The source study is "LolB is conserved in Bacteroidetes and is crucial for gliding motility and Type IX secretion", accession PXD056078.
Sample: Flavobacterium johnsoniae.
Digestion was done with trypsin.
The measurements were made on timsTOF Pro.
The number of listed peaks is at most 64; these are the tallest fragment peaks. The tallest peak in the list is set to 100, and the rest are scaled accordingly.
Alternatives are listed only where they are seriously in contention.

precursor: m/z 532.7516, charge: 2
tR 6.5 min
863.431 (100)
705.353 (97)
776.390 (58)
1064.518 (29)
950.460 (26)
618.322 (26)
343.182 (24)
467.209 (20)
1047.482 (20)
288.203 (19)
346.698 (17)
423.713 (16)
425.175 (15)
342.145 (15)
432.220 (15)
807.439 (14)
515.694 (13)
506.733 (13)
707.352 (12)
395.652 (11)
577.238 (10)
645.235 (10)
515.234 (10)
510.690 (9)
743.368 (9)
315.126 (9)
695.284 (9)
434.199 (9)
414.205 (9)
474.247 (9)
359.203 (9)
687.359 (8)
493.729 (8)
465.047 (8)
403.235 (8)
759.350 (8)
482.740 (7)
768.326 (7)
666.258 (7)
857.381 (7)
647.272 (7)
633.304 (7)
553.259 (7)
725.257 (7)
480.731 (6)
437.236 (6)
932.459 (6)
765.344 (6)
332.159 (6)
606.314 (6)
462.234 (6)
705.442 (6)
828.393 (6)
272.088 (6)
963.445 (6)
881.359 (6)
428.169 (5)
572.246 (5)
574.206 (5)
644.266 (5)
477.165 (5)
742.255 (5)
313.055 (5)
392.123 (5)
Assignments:
272.088: b3-NH3
288.203: y2
342.145: b4-H2O
403.235: y3
432.220: y8++
467.209: y9-NH3++
618.322: y5
644.266: b7-H2O
645.235: b7-NH3
705.353: y6
759.350: y7-NH3
776.390: y7
863.431: y8
932.459: y9-H2O
950.460: y9
ID: NSSASSQDIR [99%]
PTMs: none
Formula: C40H69N15O19
Theoretical neutral mass: 1063.4894 Da
Intensity explained: 48%
Bond coverage: 7 of 9
Protein: DUF3570 domain-containing protein (SAMN05444388_12510, A0A1M5W928)
Protein positions: 107-116
Taxon: Flavobacterium johnsoniae
Neutral mass: 1063.489 Da
Stretches of unproven order: S6-Q7, I9-R10